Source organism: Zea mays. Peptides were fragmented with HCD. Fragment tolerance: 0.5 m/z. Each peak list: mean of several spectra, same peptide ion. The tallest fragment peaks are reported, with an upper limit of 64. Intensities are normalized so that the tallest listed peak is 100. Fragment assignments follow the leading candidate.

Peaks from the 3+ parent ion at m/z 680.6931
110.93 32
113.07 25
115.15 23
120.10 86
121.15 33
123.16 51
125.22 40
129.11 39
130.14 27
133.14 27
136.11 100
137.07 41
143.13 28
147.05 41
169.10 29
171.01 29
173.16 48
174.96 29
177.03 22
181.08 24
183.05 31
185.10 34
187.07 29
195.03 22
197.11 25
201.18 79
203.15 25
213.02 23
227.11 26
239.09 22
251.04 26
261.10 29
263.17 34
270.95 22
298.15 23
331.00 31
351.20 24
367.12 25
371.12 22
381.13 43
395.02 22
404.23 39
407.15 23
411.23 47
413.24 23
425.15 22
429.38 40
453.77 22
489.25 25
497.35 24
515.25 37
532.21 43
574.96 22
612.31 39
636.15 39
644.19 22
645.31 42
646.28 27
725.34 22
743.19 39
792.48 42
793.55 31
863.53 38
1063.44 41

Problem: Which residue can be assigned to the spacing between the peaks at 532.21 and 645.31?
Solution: The interval measures 113.10 and matches leucine or isoleucine (L/I), residue mass 113.08.

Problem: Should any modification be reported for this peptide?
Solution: Nope.

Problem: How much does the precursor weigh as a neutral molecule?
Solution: (m/z − 1.00728) × 3 = 2039.057 Da.

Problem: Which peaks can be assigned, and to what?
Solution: 120.10 is imm(F); 129.11 is y1-H2O+; 136.11 is imm(Y); 147.05 is y1+; 173.16 is a2+; 183.05 is b2-H2O+; 201.18 is b2+; 371.12 is b4+; 404.23 is y4+; 489.25 is b10++; 532.21 is y5+; 644.19 is b7+; 645.31 is y6+; 725.34 is b8-H2O+ or y14-H2O++; 743.19 is b8+; 792.48 is y7+; 863.53 is y8+; 1063.44 is y10+

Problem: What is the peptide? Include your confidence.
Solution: ISIGSDAVYAAEAFLQTGVK
Confidence: 99%

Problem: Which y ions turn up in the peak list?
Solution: y1, y4, y5, y6, y7, y8 and y10.